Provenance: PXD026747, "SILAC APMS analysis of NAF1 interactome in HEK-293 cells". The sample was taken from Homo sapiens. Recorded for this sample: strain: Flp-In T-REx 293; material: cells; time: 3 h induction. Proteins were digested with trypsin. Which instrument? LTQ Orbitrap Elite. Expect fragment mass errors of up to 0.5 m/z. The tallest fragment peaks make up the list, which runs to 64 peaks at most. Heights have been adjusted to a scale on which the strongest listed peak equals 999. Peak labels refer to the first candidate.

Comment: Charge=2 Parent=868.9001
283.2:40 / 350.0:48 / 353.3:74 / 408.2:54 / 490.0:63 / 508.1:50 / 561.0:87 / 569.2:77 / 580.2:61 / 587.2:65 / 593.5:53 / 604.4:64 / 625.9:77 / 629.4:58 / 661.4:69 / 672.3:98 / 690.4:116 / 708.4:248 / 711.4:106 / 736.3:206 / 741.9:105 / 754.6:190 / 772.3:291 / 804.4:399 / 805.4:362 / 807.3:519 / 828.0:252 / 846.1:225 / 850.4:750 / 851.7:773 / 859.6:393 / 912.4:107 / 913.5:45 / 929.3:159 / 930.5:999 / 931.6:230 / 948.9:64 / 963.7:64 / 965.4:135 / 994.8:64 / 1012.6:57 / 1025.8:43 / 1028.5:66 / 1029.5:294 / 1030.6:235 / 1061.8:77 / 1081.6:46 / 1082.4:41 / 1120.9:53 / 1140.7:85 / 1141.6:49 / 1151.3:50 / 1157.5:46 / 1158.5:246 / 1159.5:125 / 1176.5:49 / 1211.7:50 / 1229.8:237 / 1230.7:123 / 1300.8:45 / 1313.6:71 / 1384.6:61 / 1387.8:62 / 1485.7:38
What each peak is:
y3: 353.3
y5: 587.2
y7: 772.3
y9: 930.5
y10: 1029.5
y11: 1158.5
y12: 1229.8
y13: 1300.8
y14: 1387.8
b3: 350.0
b5: 508.1
b7: 708.4
b8: 807.3
b10: 965.4
b13: 1313.6
b14: 1384.6
b15: 1485.7
y5-18: 569.2
y9-18: 912.4
y10-17: 1012.6
y11-18: 1140.7
y12-18: 1211.7
b5-18: 490.0
b6-18: 561.0
b7-18: 690.4
b9-18: 846.1
prec-18^2+: 859.6
y9 M+1: 931.6
y10 M+1: 1030.6
y11 M+1: 1159.5
y12 M+1: 1230.7
Proposed peptide: DSM(ox)SAAEVGTGQYATTK(+4)
Certainty: firm, 99%
Calculated monoisotopic mass: 1735.7873 Da | Precursor error: -0.9 ppm | Residues the ladder does not order: D1-M3, G9-T10, G11-Q12, T16-K17